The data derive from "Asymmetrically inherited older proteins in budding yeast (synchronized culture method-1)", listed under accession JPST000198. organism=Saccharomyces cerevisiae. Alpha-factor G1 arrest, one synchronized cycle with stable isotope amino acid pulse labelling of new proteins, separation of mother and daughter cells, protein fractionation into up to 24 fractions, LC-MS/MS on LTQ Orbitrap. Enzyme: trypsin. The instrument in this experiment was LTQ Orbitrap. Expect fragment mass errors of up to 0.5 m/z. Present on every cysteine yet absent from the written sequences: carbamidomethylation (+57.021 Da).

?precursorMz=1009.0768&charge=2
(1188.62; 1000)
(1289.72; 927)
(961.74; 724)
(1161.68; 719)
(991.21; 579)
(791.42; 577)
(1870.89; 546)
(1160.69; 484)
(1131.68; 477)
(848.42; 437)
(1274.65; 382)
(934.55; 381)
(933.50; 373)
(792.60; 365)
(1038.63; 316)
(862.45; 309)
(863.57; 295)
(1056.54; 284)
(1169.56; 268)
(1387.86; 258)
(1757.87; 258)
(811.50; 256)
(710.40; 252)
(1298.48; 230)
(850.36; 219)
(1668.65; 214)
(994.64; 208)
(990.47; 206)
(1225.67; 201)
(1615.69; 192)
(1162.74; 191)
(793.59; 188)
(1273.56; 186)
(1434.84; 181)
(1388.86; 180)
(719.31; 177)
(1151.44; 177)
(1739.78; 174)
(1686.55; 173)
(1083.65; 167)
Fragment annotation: 719.31 -> y7; 848.42 -> y8 +E; 961.74 -> y9 +I; 1131.68 -> y11 +GI; 1188.62 -> y12 +G; 1289.72 -> y13 +T; 1056.54 -> b11; 1169.56 -> b12 +I; 1298.48 -> b13 +E; 1615.69 -> b16 +ETS; 1757.87 -> b18 +AA; 1870.89 -> b19 +I; 710.40 -> b7-18; 811.50 -> b8-18; 1038.63 -> b11-18; 1739.78 -> b18-18
Possible peptides:
1) TIVITSITGGIIEETSAAIK | 0.99
Elemental formula: C89H157N21O31; Calculated mass: 2016.1354 Da; Cleavages seen: 9 of 19; Source protein: Exosome complex component RRP43 (RRP43, P25359); Taxon: Saccharomyces cerevisiae; Neutral mass: 2016.139 Da; Order taken from the database: T1-I7, G10-I11, E14-S16